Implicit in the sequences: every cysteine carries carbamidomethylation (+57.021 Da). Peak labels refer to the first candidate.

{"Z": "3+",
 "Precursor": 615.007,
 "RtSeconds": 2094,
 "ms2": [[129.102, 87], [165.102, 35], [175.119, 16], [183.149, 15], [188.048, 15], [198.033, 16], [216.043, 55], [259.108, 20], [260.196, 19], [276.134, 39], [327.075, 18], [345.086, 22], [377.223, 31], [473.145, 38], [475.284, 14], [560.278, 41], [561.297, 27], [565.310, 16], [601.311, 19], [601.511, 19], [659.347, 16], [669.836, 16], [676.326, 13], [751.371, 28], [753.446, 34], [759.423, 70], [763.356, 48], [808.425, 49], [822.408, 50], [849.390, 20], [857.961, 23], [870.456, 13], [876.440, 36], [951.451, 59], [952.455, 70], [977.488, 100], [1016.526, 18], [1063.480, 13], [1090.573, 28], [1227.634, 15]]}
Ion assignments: 561.297 -> y4; 676.326 -> y5; 763.356 -> y6; 876.440 -> y7; 977.488 -> y8; 1090.573 -> y9; 1227.634 -> y10; 808.425 -> y13^2; 857.961 -> y14^2; 753.446 -> b6; 377.223 -> b6^2; 129.102 -> y1-H2O; 669.836 -> y11-NH3^2; 475.284 -> b8-H2O^2
First choice: KVFIQHITLSDEERK
Estimated confidence: 0.99
Alternatives: none
Modifications: none; Formula: C82H135N23O25; Calculated monoisotopic mass: 1841.9999 Da; From protein: Helicase-like transcription factor (HLTF, Q14527); Residues: 662-676; Species: Homo sapiens; Neutral mass: 1841.999 Da

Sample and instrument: The material is from Homo sapiens. Recorded for this sample: method: label-free. enzyme=trypsin. The technique used to fragment the peptides was HCD.